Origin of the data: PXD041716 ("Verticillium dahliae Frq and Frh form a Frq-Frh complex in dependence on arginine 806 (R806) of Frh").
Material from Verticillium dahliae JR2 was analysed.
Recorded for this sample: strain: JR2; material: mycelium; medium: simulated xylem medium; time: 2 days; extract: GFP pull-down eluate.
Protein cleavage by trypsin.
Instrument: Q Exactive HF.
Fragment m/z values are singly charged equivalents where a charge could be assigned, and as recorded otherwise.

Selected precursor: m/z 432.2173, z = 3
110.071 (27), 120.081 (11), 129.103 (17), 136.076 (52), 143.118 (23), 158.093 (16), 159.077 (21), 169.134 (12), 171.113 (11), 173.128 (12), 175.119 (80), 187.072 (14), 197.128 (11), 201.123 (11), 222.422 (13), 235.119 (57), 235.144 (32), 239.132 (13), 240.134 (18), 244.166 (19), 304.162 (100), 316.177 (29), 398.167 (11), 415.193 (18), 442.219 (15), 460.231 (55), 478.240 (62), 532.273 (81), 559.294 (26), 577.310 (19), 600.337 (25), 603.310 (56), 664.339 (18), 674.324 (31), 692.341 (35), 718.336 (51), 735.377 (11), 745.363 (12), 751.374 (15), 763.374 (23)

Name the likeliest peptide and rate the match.
HPVGSVDAVEER
ID confidence: 99%

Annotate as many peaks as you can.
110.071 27 immonium H
120.081 11 n/a
129.103 17 n/a
136.076 52 n/a
143.118 23 internal AV-CO
158.093 16 y1-NH3+
159.077 21 internal DA-CO
169.134 12 internal PV-CO
171.113 11 internal AV
173.128 12 n/a
175.119 80 y1+
187.072 14 internal DA
197.128 11 internal PV
201.123 11 n/a
222.422 13 n/a
235.119 57 b2+
235.144 32 n/a
239.132 13 n/a
240.134 18 n/a
244.166 19 n/a
304.162 100 y2+
316.177 29 b3-H2O+
398.167 11 n/a
415.193 18 y3-H2O+
442.219 15 n/a
460.231 55 b5-H2O+
478.240 62 b5+
532.273 81 y4+
559.294 26 b6-H2O+
577.310 19 b6+
600.337 25 n/a
603.310 56 y5+
664.339 18 a7+
674.324 31 b7-H2O+
692.341 35 b7+
718.336 51 y6+
735.377 11 a8+
745.363 12 b8-H2O+
751.374 15 n/a
763.374 23 b8+

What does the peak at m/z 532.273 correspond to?
The ion y4+ gives the peak at m/z 532.273; it corresponds to the last 4 residues (VEER), charge 1+.

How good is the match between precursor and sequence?
A theoretical m/z of 432.2177 puts the error at -1.0 ppm.

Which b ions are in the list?
b2, b5, b6, b7 and b8.